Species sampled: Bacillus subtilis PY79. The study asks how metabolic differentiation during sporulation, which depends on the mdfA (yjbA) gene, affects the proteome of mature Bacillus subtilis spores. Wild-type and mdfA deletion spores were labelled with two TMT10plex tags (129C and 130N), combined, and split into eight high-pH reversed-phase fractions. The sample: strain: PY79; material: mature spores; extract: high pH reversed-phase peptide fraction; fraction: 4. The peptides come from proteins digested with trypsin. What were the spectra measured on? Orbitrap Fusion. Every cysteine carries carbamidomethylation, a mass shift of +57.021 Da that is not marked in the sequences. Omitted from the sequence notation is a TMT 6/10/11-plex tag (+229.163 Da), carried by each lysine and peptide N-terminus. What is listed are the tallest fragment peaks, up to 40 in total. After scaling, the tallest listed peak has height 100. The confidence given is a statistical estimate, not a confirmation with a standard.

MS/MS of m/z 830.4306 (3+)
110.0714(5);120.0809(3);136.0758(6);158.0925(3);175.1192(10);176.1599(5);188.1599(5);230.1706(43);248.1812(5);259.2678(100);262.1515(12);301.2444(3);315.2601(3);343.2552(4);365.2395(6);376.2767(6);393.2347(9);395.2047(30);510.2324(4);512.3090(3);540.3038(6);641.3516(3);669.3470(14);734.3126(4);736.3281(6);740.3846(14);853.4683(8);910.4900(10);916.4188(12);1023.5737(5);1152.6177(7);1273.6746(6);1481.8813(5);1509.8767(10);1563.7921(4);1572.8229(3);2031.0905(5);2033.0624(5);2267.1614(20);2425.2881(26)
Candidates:
#1 YFEALGLEKPM(+15.99)PEDGYR | 0.99
Modifications: oxidation on M11; Calculated monoisotopic mass: 2488.2714 Da; Explained intensity: 54%; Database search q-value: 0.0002; Source protein: Arginine--tRNA ligase (argS, P46906); Position in protein: 187-203; Species: Bacillus subtilis; Neutral mass: 2488.270 Da; Residues whose order the peaks leave open: P10-M11, P12-E13, G15-Y16
Marked peaks: 230.1706 -> whole tag, 395.2047 -> y3, 669.3470 -> b3, 740.3846 -> b4, 916.4188 -> y8-CH4SO, 175.1192 -> y1, 1509.8767 -> b9, 910.4900 -> b6, 393.2347 -> b1, 853.4683 -> b5, 1152.6177 -> b8, 736.3281 -> y6, 136.0758 -> Imm-Y, 540.3038 -> b2, 1273.6746 -> y9-CH4SO, 365.2395 -> a1, 1481.8813 -> a9, 1023.5737 -> b7, 2031.0905 -> b14-CH4SO, 2033.0624 -> y16-CH4SO, 510.2324 -> y4, 512.3090 -> a2, 158.0925 -> y1-NH3, 120.0809 -> Imm-F, 641.3516 -> a3, 1572.8229 -> y12-CH4SO